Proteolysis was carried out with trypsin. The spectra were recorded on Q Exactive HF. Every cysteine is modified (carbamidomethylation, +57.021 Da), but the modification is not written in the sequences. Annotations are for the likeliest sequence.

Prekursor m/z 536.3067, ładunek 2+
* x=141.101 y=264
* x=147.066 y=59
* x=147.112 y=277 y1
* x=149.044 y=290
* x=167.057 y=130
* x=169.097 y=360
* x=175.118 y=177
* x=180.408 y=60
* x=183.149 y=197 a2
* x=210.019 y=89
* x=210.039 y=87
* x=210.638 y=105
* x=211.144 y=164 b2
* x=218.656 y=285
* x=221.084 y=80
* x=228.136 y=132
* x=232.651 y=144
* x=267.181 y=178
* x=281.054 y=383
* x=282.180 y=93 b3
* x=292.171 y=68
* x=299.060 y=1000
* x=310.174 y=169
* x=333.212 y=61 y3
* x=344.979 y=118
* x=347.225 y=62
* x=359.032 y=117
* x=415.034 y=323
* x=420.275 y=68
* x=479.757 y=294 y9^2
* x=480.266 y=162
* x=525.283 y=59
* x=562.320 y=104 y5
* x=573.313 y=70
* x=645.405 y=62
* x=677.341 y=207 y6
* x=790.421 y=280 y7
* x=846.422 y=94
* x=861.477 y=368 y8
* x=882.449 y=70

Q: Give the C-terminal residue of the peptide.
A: Lysine, symbol K.

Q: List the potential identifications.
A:
  LPAIDQTSVK (confidence 99%)